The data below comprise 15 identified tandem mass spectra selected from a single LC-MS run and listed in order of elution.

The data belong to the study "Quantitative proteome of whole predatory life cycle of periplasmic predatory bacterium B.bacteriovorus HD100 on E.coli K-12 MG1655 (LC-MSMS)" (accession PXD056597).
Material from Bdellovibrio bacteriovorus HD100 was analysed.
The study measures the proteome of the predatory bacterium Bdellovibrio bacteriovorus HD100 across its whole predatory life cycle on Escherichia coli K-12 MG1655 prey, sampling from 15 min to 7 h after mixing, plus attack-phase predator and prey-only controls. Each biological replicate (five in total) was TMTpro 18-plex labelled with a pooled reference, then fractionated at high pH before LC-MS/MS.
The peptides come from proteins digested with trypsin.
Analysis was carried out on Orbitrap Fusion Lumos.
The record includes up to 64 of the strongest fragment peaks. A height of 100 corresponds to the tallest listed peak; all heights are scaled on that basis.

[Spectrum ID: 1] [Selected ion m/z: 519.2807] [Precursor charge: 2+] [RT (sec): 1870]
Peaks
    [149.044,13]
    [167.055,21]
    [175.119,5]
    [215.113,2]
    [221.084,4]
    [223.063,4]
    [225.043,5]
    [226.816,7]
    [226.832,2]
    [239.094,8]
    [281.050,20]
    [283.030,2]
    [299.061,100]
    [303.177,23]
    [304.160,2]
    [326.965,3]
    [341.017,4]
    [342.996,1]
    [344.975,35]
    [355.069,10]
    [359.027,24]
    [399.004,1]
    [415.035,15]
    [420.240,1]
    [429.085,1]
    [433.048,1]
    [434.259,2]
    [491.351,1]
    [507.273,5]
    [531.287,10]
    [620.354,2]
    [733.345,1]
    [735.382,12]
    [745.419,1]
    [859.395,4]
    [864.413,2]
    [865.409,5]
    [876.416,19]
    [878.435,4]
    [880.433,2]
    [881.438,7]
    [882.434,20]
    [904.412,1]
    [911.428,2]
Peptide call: [TMTpro]-SDLDAGR
Chance of being right: 90%
Calculated monoisotopic mass: 1036.5474 Da | Precursor mass error: -0.5 ppm | Protein match: Lipoprotein (Bd0813, Q6MPN5) | Observed mass: 1036.547 Da
Annotation: y1 = 175.119; y2-17 = 215.113; y3 = 303.177; b2 = 507.273; y5 = 531.287; b3 = 620.354; b4 = 735.382

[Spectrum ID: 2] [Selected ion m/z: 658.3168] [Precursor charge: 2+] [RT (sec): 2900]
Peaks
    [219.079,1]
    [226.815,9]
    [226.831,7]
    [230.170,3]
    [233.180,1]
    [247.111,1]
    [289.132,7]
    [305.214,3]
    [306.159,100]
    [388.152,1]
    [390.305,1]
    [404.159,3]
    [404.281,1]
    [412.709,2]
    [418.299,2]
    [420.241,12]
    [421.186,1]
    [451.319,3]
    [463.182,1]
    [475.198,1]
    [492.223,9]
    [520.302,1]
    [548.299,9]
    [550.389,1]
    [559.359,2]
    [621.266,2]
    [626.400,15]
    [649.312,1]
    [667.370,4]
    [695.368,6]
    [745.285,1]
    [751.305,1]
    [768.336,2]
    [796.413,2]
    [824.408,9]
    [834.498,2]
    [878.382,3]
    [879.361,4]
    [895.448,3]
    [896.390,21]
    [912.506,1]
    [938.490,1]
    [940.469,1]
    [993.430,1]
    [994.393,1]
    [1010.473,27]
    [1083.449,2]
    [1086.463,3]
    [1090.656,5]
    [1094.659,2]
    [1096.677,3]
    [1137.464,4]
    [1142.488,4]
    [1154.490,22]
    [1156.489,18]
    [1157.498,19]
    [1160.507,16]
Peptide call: [TMTpro]-DQFEADMR
Chance of being right: 99%
Calculated monoisotopic mass: 1314.6199 Da | Precursor mass error: -0.6 ppm | Protein match: Uncharacterized protein (Bd0641, Q6MQ44) | Observed mass: 1314.619 Da
Annotation: y2-17 = 289.132; intact tag = 305.214; y2 = 306.159; y3-17 = 404.159; b1 = 420.241; y3 = 421.186; int FEAD = 463.182; y4-17 = 475.198; y4 = 492.223; a2 = 520.302; b2 = 548.299; y5 = 621.266; precursor-18^2 = 649.312; a3 = 667.370; b3 = 695.368; y6-17 = 751.305; y6 = 768.336; a4 = 796.413; b4 = 824.408; y7-18 = 878.382; y7-17 = 879.361; b5 = 895.448; y7 = 896.390; b6 = 1010.473

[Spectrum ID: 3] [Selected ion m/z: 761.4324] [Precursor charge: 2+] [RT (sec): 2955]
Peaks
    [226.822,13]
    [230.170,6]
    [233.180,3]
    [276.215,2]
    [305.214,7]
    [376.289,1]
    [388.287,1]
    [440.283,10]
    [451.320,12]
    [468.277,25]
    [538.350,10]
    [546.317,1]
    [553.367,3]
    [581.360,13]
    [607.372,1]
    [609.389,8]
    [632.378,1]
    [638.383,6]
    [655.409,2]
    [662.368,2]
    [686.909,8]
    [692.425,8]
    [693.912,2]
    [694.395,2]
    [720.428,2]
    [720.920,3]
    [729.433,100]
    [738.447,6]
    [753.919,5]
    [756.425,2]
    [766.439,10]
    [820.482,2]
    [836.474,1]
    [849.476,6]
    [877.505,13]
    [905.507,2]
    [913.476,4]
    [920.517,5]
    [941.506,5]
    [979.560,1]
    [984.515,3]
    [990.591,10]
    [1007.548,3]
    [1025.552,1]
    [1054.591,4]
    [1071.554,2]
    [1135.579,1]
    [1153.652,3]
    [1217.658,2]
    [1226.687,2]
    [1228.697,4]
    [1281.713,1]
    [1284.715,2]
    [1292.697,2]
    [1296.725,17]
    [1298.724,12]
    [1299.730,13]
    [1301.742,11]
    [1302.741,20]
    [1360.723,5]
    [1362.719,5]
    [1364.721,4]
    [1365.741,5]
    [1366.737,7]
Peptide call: [TMTpro]-YLGQM[Oxidation]ASK[TMTpro]
Chance of being right: 99%
Calculated monoisotopic mass: 1520.8518 Da | Precursor mass error: -1.0 ppm | Protein match: Short/branched chain specific acyl-CoA dehydrogenase, mitochondrial (Bd1973, Q6MLN4) | Observed mass: 1520.850 Da
Annotation: intact tag = 305.214; a1 = 440.283; y1 = 451.320; b1 = 468.277; y2 = 538.350; a2 = 553.367; b2 = 581.360; y3 = 609.389; b3 = 638.383; y4-64 = 692.425; precursor-64^2 = 729.433; a4 = 738.447; y4 = 756.425; b4 = 766.439; y5-64 = 820.482; b5-64 = 849.476; y6-64 = 877.505; b5 = 913.476; b6-64 = 920.517; y6 = 941.506; b6 = 984.515; y7-64 = 990.591; b7-64 = 1007.548; y7 = 1054.591; b7 = 1071.554

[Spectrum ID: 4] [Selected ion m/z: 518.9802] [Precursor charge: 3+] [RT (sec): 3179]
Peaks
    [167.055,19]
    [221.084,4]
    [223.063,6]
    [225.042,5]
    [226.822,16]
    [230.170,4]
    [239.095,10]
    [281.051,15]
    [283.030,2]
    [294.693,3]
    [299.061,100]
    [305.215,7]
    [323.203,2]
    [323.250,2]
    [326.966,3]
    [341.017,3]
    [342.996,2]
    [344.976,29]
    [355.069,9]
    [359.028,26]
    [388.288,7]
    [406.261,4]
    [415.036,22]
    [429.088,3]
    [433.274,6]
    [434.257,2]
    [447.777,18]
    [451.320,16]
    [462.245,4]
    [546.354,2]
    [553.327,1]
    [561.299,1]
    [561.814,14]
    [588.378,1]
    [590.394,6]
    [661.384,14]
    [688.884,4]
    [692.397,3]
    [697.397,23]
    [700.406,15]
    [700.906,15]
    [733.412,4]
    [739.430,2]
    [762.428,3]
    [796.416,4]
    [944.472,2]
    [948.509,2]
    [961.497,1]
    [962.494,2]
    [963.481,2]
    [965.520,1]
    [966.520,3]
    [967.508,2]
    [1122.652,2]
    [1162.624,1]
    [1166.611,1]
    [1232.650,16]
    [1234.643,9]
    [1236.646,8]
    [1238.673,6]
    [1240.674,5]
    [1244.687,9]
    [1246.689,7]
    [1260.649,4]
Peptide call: [TMTpro]-QLDTWRK[TMTpro]
Chance of being right: 90%
Calculated monoisotopic mass: 1553.9175 Da | Precursor mass error: +0.8 ppm | Protein match: Uncharacterized protein (Bd2436, Q6MKF8) | Observed mass: 1553.919 Da
Annotation: intact tag = 305.215; b1 = 433.274; y4^2 = 447.777; y1 = 451.320; b2 = 546.354; y6-17^2 = 553.327; y2-17 = 590.394; b3 = 661.384; b4 = 762.428; b5 = 948.509; y6 = 1122.652

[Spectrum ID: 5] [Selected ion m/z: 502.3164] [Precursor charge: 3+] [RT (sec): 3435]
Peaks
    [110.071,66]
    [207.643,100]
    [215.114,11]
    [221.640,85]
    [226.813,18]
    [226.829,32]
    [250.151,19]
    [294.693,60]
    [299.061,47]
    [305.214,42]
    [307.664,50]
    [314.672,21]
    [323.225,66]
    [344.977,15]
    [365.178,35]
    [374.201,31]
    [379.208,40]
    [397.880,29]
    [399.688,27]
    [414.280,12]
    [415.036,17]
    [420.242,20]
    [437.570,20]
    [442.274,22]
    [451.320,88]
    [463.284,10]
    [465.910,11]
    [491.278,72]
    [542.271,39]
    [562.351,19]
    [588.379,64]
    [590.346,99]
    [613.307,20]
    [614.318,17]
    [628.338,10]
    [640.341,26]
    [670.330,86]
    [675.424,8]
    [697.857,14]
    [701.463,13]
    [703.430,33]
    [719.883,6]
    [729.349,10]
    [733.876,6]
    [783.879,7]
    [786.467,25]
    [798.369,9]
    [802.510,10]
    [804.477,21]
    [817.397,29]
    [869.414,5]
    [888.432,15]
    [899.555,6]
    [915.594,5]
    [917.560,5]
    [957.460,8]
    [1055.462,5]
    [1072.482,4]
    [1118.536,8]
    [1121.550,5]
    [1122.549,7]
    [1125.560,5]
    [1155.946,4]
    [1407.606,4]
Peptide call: [TMTpro]-DAVITLHK[TMTpro]
Chance of being right: 99%
Calculated monoisotopic mass: 1503.9270 Da | Precursor mass error: +0.2 ppm | Protein match: histidine kinase (Bd0584, Q6MQ95) | Observed mass: 1503.927 Da
Annotation: imm(H) = 110.071; y2^2 = 294.693; intact tag = 305.214; b1 = 420.242; y1 = 451.320; a2 = 463.284; b2 = 491.278; a3 = 562.351; y2 = 588.379; b3 = 590.346; y3 = 701.463; b4 = 703.430; b5-18 = 786.467; y4 = 802.510; b5 = 804.477; b6-18 = 899.555; y5 = 915.594; b6 = 917.560

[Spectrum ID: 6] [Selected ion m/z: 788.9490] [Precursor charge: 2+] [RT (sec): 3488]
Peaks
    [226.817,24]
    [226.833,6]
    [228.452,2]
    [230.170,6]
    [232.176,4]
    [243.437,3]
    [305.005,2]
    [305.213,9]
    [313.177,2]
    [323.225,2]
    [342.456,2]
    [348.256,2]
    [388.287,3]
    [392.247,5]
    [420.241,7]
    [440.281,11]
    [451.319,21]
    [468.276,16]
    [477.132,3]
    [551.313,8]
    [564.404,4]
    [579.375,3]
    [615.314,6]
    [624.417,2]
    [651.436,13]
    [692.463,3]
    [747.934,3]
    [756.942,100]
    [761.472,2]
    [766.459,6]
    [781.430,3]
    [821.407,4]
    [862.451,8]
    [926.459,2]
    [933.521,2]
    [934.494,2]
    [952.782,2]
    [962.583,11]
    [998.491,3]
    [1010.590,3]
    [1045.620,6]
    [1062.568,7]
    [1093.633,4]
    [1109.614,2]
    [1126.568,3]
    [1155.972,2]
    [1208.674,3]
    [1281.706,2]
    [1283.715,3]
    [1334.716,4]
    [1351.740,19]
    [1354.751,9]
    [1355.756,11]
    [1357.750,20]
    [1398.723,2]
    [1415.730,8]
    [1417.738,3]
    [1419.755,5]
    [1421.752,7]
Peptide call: [TMTpro]-YM[Oxidation]PVDSIK[TMTpro]
Chance of being right: 99%
Calculated monoisotopic mass: 1575.8828 Da | Precursor mass error: +0.4 ppm | Protein match: Lipoprotein (Bd3070, Q6MIS8) | Observed mass: 1575.883 Da
Annotation: intact tag = 305.213; a1 = 440.281; y1 = 451.319; b1 = 468.276; b2-64 = 551.313; y2 = 564.404; b2 = 615.314; y3 = 651.436; y4 = 766.459; b5 = 926.459; y6 = 962.583; y7-64 = 1045.620; y7 = 1109.614; b7 = 1126.568

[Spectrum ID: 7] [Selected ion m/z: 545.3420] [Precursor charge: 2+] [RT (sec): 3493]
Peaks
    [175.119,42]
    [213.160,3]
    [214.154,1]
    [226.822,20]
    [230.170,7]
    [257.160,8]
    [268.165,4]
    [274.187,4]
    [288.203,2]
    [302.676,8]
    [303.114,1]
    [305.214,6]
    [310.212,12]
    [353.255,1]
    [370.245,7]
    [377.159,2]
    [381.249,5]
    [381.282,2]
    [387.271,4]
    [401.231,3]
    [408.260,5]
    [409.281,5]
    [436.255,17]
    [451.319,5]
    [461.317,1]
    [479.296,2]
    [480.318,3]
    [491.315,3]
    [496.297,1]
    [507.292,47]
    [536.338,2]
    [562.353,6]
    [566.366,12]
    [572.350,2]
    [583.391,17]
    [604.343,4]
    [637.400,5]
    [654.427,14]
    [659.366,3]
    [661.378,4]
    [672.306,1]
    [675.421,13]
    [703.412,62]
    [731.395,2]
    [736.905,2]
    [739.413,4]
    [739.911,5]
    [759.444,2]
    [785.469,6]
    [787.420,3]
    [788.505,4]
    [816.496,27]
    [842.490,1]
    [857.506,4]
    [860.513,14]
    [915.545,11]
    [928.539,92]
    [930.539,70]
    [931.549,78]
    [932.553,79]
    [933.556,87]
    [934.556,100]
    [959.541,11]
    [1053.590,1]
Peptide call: [TMTpro]-MAPVIVR
Chance of being right: 99%
Calculated monoisotopic mass: 1088.6701 Da | Precursor mass error: -0.6 ppm | Protein match: NADH-quinone oxidoreductase subunit B (nuoB, Q6MIR4) | Observed mass: 1088.669 Da
Annotation: y1 = 175.119; y2-17 = 257.160; int APV = 268.165; y2 = 274.187; intact tag = 305.214; int PVI = 310.212; y3-17 = 370.245; int APVI = 381.249; y3 = 387.271; a1 = 408.260; int PVIV = 409.281; b1 = 436.255; a2 = 479.296; b2 = 507.292; precursor-18^2 = 536.338; y5-17 = 566.366; y5 = 583.391; b3 = 604.343; y6-17 = 637.400; y6 = 654.427; a4 = 675.421; b4 = 703.412; a5 = 788.505; b5 = 816.496
Further peaks fit a co-eluting peptide: [TMTpro]-SVALATGAYAHIR (3+), giving y2 = 288.203; b2 = 491.315; y4 = 496.297; b3 = 562.353; y5 = 659.366; y7 = 787.420

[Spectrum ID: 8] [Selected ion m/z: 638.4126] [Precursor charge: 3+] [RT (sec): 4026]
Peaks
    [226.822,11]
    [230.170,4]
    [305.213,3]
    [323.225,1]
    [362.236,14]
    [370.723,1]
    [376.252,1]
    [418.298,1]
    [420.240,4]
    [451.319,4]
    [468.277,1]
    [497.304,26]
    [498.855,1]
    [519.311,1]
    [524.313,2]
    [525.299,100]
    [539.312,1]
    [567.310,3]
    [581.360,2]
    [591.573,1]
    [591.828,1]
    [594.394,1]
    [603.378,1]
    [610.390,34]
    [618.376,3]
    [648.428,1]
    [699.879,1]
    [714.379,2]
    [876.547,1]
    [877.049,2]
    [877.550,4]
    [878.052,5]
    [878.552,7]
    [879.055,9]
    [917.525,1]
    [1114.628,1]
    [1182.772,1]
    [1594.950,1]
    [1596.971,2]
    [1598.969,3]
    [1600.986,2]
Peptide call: [TMTpro]-DVVIGELK[TMTpro]K[TMTpro]
Chance of being right: 90%
Calculated monoisotopic mass: 1912.2179 Da | Precursor mass error: -1.0 ppm | Protein match: TonB C-terminal domain-containing protein (Bd2790, Q6MJI7) | Observed mass: 1912.216 Da
Annotation: intact tag = 305.213; b1 = 420.240; y1 = 451.319; y3^2 = 498.855; b2 = 519.311; b3 = 618.376; y6^2 = 648.428; b6 = 917.525; y5 = 1182.772

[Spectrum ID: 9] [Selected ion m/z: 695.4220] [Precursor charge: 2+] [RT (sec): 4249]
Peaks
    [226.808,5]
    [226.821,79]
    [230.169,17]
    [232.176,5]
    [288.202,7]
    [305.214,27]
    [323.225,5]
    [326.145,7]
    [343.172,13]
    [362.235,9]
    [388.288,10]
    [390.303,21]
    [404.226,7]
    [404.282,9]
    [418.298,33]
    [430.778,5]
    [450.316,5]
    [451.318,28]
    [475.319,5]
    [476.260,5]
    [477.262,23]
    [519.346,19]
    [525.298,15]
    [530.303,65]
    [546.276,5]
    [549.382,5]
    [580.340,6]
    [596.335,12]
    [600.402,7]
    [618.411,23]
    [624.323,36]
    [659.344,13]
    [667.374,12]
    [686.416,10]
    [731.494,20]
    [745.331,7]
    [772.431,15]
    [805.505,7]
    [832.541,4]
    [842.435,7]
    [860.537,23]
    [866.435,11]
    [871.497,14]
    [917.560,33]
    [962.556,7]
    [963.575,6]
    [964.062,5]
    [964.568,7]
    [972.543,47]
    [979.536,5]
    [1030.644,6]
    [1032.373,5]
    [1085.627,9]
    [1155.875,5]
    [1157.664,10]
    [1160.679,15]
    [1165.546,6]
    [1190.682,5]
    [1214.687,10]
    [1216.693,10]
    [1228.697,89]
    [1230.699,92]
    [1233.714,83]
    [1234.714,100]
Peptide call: [TMTpro]-LTVIEGINAR
Chance of being right: 99%
Calculated monoisotopic mass: 1388.8312 Da | Precursor mass error: -1.3 ppm | Protein match: Hemolysin (Bd0200, Q6MR94) | Observed mass: 1388.829 Da
Annotation: intact tag = 305.214; y3-17 = 343.172; a1 = 390.303; b1 = 418.298; b2 = 519.346; y5 = 530.303; b3-18 = 600.402; b3 = 618.411; y6 = 659.344; precursor-18^2 = 686.416; b4 = 731.494; y7 = 772.431; a5 = 832.541; b5 = 860.537; y8 = 871.497; b6 = 917.560; y9 = 972.543; b7 = 1030.644

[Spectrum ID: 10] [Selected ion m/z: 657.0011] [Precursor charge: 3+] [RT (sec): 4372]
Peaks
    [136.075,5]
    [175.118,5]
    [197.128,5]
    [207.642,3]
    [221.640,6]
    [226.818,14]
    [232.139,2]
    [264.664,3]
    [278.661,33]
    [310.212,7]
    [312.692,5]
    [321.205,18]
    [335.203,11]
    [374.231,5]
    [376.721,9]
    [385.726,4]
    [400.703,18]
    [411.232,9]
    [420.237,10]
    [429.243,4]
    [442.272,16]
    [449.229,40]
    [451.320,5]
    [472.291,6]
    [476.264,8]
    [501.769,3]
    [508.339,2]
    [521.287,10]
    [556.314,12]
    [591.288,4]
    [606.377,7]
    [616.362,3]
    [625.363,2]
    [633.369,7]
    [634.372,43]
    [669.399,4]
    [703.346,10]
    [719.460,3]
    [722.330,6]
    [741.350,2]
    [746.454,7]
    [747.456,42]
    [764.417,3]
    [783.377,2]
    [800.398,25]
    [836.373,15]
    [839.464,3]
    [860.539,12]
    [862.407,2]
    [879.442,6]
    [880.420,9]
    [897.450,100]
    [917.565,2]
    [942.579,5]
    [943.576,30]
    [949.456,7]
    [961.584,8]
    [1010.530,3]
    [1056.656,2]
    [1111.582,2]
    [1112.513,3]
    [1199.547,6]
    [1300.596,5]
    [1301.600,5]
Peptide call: [TMTpro]-HNITSYINMDMIGR
Chance of being right: 99%
Calculated monoisotopic mass: 1967.9882 Da | Precursor mass error: -3.4 ppm | Protein match: Component of the Tol biopolymer transport system (Bd2053, Q6MLF8) | Observed mass: 1967.981 Da
Annotation: imm(Y) = 136.075; y1 = 175.118; b1^2 = 221.640; y2 = 232.139; b2^2 = 278.661; b3^2 = 335.203; b4-18^2 = 376.721; b4^2 = 385.726; b5-18^2 = 420.237; b5^2 = 429.243; b1 = 442.272; y4 = 476.264; b6-18^2 = 501.769; b2 = 556.314; y5 = 591.288; b3 = 669.399; y6 = 722.330; y7 = 836.373; b5-18 = 839.464; y8 = 949.456; y9 = 1112.513; y10 = 1199.547; y11 = 1300.596; y11 13C = 1301.600
Further peaks fit a co-eluting peptide: [TMTpro]-ESILLTIPPGSQAGQR (3+), giving b2 = 521.287; b3 = 634.372; y7 = 703.346; b4 = 747.456; y8 = 800.398; b5 = 860.539; y9 = 897.450; b6 = 961.584; y10 = 1010.530; y11 = 1111.582

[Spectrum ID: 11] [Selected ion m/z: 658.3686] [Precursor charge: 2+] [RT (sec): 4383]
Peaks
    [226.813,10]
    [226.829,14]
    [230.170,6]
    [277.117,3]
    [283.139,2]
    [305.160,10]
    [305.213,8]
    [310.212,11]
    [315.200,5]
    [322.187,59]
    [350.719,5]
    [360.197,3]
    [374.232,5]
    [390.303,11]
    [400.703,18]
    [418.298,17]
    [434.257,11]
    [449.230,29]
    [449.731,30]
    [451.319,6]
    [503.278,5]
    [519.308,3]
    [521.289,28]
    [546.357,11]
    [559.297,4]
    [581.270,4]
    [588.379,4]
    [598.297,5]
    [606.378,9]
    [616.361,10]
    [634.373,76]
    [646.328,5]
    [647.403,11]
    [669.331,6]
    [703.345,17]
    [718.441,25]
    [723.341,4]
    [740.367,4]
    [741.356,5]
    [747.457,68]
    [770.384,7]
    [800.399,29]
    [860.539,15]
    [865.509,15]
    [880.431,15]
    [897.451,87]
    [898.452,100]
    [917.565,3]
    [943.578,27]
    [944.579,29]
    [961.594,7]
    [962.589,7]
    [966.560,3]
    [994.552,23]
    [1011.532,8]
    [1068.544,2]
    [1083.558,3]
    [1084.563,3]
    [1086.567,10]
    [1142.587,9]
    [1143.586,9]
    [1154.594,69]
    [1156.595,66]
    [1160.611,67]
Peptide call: [TMTpro]-IQTAFEFR
Chance of being right: 99%
Calculated monoisotopic mass: 1314.7257 Da | Precursor mass error: -2.3 ppm | Protein match: ABC-type organic solvent transporter, solute-binding periplasmic protein (Bd3120, Q6MIN3) | Observed mass: 1314.723 Da
Annotation: y2-17 = 305.160; intact tag = 305.213; y2 = 322.187; a1 = 390.303; b1 = 418.298; b2 = 546.357; y4-17 = 581.270; y4 = 598.297; b3 = 647.403; y5 = 669.331; b4 = 718.441; y6 = 770.384; b5 = 865.509; y7-18 = 880.431; a6 = 966.560; b6 = 994.552
Further peaks fit a co-eluting peptide: [TMTpro]-ESILLTIPPGSQAGQR (3+), giving y3 = 360.197; b2 = 521.289; y5 = 559.297; b3 = 634.373; y6 = 646.328; y7 = 703.345; b4 = 747.457; y8 = 800.399; b5 = 860.539; y9 = 897.451; b6 = 961.594

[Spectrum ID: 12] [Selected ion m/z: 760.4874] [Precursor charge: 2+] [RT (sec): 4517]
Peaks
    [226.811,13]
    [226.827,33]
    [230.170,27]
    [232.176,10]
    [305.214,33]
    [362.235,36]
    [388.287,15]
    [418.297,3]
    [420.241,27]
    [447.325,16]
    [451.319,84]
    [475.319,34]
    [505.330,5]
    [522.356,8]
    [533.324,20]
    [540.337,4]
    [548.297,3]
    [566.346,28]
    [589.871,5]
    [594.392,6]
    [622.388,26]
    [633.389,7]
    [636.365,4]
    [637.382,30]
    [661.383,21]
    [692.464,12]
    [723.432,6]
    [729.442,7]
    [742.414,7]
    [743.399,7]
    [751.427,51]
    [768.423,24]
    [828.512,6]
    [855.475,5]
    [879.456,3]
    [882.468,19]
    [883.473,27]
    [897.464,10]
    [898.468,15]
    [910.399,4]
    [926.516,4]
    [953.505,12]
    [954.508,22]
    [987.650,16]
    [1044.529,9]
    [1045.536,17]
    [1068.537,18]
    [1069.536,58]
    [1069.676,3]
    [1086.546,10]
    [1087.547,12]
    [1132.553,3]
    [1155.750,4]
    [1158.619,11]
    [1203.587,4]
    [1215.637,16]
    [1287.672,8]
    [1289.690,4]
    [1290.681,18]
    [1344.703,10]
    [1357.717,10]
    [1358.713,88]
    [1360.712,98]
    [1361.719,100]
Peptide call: [TMTpro]-DIPVVGLAK[TMTpro]
Chance of being right: 99%
Calculated monoisotopic mass: 1518.9631 Da | Precursor mass error: -1.8 ppm | Protein match: UvrABC system protein C (uvrC, Q6MKS2) | Observed mass: 1518.960 Da
Annotation: intact tag = 305.214; b1 = 420.241; y1 = 451.319; a2 = 505.330; y2 = 522.356; b2 = 533.324; y4 = 692.464; b4 = 729.442; b5 = 828.512; y7 = 987.650
Further peaks fit a co-eluting peptide: [TMTpro]-GLFEMADK[TMTpro] (2+), giving b2 = 475.319; y2 = 566.346; b3 = 622.388; y3 = 637.382; b4 = 751.427; y4 = 768.423; b5 = 882.468; y5 = 897.464; b6 = 953.505; y6 = 1044.529; b7 = 1068.537

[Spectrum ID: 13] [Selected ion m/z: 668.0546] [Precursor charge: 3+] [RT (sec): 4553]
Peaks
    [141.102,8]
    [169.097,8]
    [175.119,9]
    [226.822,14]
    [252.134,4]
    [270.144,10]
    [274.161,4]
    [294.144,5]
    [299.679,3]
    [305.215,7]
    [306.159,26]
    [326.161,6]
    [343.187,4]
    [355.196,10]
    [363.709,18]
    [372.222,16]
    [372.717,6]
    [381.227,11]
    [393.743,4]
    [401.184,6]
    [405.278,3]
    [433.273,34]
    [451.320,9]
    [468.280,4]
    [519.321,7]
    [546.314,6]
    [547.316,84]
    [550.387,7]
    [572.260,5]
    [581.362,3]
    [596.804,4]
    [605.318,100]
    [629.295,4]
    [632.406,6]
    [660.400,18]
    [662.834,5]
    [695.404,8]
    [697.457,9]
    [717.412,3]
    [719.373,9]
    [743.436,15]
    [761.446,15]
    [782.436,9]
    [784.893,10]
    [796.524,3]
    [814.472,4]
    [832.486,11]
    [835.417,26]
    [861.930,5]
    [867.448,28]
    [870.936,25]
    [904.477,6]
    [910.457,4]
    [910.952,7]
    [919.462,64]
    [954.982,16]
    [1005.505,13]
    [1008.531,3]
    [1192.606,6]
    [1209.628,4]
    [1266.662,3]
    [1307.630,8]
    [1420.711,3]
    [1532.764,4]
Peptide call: [TMTpro]-YLNSPETPVFVK[TMTpro]
Chance of being right: 90%
Calculated monoisotopic mass: 2001.1432 Da | Precursor mass error: -0.6 ppm | Protein match: DNA primase (dnaG, Q6MR58) | Observed mass: 2001.142 Da
Annotation: intact tag = 305.215; y1 = 451.320; b1 = 468.280; y2 = 550.387; b2 = 581.362; b3 = 695.404; y3 = 697.457; b4 = 782.436; y4 = 796.524; b6 = 1008.531
Further peaks fit a co-eluting peptide: [TMTpro]-QNLTAPATMIDWRPVVHEMR (4+), giving y1 = 175.119; y2 = 306.159; b2 = 547.316; y4 = 572.260; b3 = 660.400; b4 = 761.446; b5 = 832.486; y7 = 867.448; y9 = 1209.628

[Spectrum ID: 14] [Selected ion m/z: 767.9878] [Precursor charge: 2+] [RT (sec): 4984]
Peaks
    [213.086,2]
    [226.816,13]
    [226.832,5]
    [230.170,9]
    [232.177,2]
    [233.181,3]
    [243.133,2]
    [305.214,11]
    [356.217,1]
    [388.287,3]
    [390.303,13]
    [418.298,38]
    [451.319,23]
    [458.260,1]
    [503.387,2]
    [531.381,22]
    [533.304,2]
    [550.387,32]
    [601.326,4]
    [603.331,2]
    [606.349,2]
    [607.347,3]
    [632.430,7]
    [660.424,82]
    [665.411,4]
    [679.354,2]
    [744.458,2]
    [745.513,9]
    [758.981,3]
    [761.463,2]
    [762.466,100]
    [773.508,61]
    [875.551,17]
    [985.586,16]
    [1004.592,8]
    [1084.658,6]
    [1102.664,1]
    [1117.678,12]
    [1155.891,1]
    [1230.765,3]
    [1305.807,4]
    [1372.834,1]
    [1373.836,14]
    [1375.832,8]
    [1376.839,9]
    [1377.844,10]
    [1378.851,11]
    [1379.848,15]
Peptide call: [TMTpro]-LLEIPDVK[TMTpro]
Chance of being right: 99%
Calculated monoisotopic mass: 1533.9627 Da | Precursor mass error: -1.1 ppm | Protein match: Cysteine desulfurase (csdB, Q6MRA3) | Observed mass: 1533.961 Da
Annotation: int PD = 213.086; int LE = 243.133; intact tag = 305.214; int LEI = 356.217; a1 = 390.303; b1 = 418.298; y1 = 451.319; a2 = 503.387; b2 = 531.381; y2 = 550.387; a3 = 632.430; b3 = 660.424; y3 = 665.411; y4-18 = 744.458; a4 = 745.513; precursor-18^2 = 758.981; y4 = 762.466; b4 = 773.508; y5 = 875.551; b6 = 985.586; y6 = 1004.592; b7 = 1084.658; y7 = 1117.678

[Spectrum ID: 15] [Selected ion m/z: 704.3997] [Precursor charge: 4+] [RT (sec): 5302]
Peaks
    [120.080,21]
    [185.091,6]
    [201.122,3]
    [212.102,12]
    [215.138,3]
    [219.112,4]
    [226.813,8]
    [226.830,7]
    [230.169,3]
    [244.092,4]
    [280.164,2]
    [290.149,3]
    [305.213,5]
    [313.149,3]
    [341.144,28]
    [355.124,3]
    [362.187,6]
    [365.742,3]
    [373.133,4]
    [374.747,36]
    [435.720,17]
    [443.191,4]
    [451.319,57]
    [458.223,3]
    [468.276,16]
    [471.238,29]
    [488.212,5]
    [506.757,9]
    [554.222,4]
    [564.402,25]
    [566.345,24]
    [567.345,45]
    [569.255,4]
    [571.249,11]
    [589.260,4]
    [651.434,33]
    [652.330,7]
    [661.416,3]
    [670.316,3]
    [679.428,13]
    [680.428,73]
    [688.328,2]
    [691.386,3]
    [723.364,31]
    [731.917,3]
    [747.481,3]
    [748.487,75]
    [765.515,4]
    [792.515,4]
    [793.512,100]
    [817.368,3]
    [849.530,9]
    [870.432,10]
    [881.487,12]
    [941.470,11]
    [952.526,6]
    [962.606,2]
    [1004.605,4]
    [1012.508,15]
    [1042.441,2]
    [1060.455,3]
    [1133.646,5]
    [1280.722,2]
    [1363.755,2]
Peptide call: [TMTpro]-YVILPNEFTVEGGELTPSLK[TMTpro]
Chance of being right: 99%
Calculated monoisotopic mass: 2813.5712 Da | Precursor mass error: -0.5 ppm | Protein match: Long-chain fatty-acid-CoA ligase (Bd3149, Q6MIK6) | Observed mass: 2813.570 Da
Annotation: imm(F) = 120.080; int PS = 185.091; int TV = 201.122; int PN = 212.102; int LT = 215.138; int NE = 244.092; intact tag = 305.213; int PNE = 341.144; y4-18^2 = 365.742; int EGGE = 373.133; y4^2 = 374.747; y1 = 451.319; b1 = 468.276; int PNEF = 488.212; y2 = 564.402; b2 = 567.345; int PNEFT = 589.260; y3 = 651.434; b3 = 680.428; int PNEFTV = 688.328; y4 = 748.487; a4 = 765.515; b4 = 793.512; y5 = 849.530; b6 = 1004.605; b7 = 1133.646; b8 = 1280.722; b9-18 = 1363.755
Further peaks fit a co-eluting peptide: [TMTpro]-SMEAFAAFASDLDK[TMTpro] (3+), giving y2 = 566.345; b3 = 652.330; y3 = 679.428; b4 = 723.364; b5 = 870.432; y5 = 881.487; b6 = 941.470; y6 = 952.526; b7 = 1012.508